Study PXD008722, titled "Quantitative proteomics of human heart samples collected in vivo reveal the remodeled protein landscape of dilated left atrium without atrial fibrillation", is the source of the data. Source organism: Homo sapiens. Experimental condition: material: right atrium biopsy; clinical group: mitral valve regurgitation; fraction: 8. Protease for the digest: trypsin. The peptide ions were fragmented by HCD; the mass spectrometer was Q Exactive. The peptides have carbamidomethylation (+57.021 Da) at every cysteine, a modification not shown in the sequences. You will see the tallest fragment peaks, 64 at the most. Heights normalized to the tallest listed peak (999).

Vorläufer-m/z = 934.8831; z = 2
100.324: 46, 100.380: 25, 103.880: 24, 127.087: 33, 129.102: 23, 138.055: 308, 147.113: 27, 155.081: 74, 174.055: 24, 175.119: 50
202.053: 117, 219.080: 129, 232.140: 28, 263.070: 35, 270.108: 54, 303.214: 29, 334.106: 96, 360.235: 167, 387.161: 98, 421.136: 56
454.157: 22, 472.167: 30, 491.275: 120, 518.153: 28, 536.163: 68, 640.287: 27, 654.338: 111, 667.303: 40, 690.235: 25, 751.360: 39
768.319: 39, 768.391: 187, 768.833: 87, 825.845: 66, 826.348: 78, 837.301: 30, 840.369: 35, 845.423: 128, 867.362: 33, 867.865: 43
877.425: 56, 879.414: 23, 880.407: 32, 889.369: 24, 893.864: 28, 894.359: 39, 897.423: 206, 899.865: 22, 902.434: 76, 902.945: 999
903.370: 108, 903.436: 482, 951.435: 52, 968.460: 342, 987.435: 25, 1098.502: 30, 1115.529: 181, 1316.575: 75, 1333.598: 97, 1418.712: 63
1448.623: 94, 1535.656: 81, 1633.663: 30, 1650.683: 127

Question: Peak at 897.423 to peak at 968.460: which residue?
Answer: The residue mass of alanine (A) is 71.037, which matches the gap of 71.037.

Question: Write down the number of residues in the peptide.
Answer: A total of 15 residues.

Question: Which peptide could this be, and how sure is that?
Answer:
- AM[Oxidation]DSDW[Dioxidation]FAENYMGRK: highly likely

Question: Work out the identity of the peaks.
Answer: y8 at 968.460 | y7 at 897.423 | y9 at 1115.529 | y3 at 360.235 | b2 at 219.080 | y13 at 1650.683 | y4 at 491.275 | y5 at 654.338 | y10 at 1333.598 | b3 at 334.106 | y11 at 1448.623 | y12 at 1535.656 | y13(2+) M+1 at 826.348 | y10-NH3 at 1316.575 | b2-CH4SO at 155.081 | b5 at 536.163 | y13(2+) at 825.845 | b4 at 421.136 | b3-CH4SO at 270.108 | y8-NH3 at 951.435 | y10(2+) at 667.303 | y6-NH3 at 751.360 | internal M[Oxidation]D at 263.070 | y9-NH3 at 1098.502 | b7-CH4SO at 837.301 | b5-CH4SO at 472.167 | y13-NH3 at 1633.663 | y2 at 303.214 | b5-H2O at 518.153 | y1 at 147.113 | b6-CH4SO at 690.235 | y1-H2O at 129.102 | y7-H2O at 879.414